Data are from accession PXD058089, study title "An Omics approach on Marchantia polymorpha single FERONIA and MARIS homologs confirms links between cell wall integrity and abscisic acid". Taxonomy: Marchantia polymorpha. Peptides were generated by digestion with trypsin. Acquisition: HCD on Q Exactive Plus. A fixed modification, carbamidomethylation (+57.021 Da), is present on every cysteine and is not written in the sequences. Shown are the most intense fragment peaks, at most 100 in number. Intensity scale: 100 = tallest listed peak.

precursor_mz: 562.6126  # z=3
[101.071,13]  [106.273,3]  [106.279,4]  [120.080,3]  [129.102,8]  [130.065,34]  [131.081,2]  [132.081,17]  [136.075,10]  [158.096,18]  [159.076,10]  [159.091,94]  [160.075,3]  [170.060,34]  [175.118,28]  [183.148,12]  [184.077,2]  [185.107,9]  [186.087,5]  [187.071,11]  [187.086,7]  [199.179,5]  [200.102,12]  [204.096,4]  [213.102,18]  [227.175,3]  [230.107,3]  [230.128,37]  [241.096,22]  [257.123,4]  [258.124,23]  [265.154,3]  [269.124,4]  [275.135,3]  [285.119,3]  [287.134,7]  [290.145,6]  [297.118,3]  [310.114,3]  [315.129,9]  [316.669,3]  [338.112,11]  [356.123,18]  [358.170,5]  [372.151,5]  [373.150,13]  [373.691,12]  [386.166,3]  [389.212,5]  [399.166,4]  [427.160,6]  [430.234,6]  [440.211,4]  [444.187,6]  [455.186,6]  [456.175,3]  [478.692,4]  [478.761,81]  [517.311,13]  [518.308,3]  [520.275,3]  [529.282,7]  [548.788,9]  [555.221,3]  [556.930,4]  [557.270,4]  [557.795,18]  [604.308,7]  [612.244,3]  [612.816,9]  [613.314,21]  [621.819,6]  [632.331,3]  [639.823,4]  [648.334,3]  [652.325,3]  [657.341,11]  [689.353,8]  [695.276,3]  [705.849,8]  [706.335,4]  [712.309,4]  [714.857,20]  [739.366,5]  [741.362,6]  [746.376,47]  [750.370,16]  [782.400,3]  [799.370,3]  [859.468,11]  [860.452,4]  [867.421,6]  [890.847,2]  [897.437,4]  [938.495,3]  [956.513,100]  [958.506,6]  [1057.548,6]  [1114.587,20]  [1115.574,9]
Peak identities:
- 101.071: Imm-Q
- 131.081: internal-GT-CO
- 159.076: internal-GT
- 159.091: Imm-W
- 175.118: y1
- 186.087: internal-QG
- 187.071: internal-AD
- 200.102: internal-AQ
- 230.128: a2
- 257.123: internal-AQG
- 258.124: b2
- 269.124: internal-QGT-H2O
- 287.134: internal-QGT
- 290.145: y2
- 315.129: internal-DAQ
- 316.669: y5++
- 358.170: internal-AQGT
- 372.151: internal-DAQG
- 373.150: b3
- 373.691: y7++
- 386.166: internal-ADAQ
- 389.212: y3
- 430.234: y8++
- 440.211: internal-PLGGD
- 444.187: b4
- 478.761: y9++
- 517.311: y4
- 520.275: y10-H2O++
- 529.282: y10++
- 548.788: y11-H2O++
- 555.221: b5-NH3
- 556.930: prec-NH3+++
- 557.270: prec-NH3+++ iso1
- 557.795: y11++
- 612.244: b6-NH3
- 612.816: y12-H2O++
- 613.314: y12-NH3++
- 621.819: y12++
- 632.331: y5
- 648.334: y13-H2O++
- 657.341: y13++
- 689.353: y6
- 705.849: y14-H2O++
- 706.335: y14-NH3++
- 712.309: b7-H2O
- 714.857: y14++
- 741.362: y15-H2O++
- 746.376: y7
- 750.370: y15++
- 859.468: y8
- 938.495: y9-H2O
- 956.513: y9
- 1057.548: y10
- 1114.587: y11
Rank 1: WADAQGTPLGGDKVDR - almost certain, 99%
PTMs: none | Calculated monoisotopic mass: 1684.8169 Da | Precursor mass error: -0.5 ppm | Explained intensity: 69% | Bond coverage: 15 of 15 | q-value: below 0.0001 | Measured neutral mass: 1684.816 Da | Order not shown by the fragments: none